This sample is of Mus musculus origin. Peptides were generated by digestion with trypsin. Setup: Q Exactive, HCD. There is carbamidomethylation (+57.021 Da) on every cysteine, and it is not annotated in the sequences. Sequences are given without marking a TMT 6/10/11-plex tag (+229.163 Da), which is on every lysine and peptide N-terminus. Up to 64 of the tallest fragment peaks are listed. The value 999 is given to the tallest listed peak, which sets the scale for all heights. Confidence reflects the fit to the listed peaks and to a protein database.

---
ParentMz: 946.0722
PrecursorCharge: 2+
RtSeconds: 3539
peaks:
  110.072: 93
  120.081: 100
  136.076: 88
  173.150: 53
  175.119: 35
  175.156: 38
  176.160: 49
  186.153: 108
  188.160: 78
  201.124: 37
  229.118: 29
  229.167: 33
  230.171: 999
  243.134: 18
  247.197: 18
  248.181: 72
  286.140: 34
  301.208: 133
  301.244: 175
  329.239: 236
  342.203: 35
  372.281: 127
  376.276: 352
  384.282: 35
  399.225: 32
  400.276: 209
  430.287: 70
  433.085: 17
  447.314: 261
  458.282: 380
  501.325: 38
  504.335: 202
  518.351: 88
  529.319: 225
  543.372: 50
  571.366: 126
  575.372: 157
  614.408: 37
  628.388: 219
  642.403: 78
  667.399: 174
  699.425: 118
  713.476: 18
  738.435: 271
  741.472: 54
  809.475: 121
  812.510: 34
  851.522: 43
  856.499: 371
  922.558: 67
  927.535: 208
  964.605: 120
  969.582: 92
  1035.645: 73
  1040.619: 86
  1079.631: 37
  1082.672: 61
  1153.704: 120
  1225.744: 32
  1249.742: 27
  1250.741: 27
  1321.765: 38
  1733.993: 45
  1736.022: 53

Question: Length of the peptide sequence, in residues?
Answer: It contains 14 residues.

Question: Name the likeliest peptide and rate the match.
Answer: VELGIDLLAYGAKA, 99%

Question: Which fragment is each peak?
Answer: tag ion 230.17, b2 458.28, b6 856.50, y5 738.44, y2 447.31, b1 329.24, b4 628.39, a1 301.24, y4 575.37, b3 571.37, y6 809.48, b9 1153.70, b7 969.58, imm Y 136.08, y3 518.35, y8 1035.65, a2 430.29, y7 922.56, b8 1082.67, b5 741.47, a3 543.37, y3-NH3 501.33, int ID-CO 201.12, int IDL 342.20, int GID 286.14, int LGID 399.23, int ID 229.12, a5 713.48, int EL 243.13

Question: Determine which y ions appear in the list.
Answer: y2, y3, y4, y5, y6, y7 and y8.

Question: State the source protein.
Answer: Myozenin-1 (Myoz1, Q9JK37), residues 197 to 210.

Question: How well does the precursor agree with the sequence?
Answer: Since the calculated m/z is 946.0689, the error works out to +3.5 ppm.

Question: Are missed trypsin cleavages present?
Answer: The missed-cleavage count is 1, with no cut after K13.